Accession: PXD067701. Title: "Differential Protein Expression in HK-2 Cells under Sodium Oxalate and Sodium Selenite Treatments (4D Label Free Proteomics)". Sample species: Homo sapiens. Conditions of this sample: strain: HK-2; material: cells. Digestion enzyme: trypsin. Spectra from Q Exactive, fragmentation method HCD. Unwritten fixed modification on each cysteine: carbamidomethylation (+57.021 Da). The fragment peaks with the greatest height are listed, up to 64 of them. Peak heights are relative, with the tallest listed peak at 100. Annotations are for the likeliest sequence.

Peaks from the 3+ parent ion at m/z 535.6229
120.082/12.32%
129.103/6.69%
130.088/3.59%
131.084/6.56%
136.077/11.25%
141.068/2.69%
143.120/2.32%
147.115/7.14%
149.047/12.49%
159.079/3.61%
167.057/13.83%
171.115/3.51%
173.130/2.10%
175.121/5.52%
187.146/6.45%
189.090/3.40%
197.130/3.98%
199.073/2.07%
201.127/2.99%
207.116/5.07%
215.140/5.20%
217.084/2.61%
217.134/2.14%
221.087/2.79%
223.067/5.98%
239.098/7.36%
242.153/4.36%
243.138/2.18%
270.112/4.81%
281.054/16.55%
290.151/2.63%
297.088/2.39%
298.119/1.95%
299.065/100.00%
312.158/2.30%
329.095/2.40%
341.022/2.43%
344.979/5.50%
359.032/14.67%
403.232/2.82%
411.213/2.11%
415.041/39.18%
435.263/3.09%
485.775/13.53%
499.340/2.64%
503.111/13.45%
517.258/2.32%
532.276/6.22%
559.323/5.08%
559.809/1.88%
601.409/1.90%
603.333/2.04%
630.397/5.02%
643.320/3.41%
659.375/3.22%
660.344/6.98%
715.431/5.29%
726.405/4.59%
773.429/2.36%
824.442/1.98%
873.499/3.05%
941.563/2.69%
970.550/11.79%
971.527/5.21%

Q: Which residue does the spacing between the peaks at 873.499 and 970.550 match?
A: Subtraction gives 97.051, which matches the residue mass of proline (P) (97.053).

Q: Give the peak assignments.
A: 147.115 [y1+]; 187.146 [y3++]; 873.499 [y7+]; 970.550 [y8+]; 485.775 [y8++]; 559.323 [y9++]; 659.375 [y11++]; 159.079 [b2+]; 129.103 [y1-H2O+]; 130.088 [y1-NH3+]; 141.068 [b2-H2O+]; 270.112 [b3-H2O+]; 131.084 [a2+]; 120.082 [imm F]

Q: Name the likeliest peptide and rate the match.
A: ASELSFPFHESILK (prob. 99%)

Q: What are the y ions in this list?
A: y1, y3, y7, y8, y9 and y11.

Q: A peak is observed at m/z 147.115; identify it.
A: Identity of m/z 147.115: y1+ - the last residue (K), charge 1+.

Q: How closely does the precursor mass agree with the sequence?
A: Computed m/z 535.6155, giving +13.9 ppm error.

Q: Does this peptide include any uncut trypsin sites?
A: None present.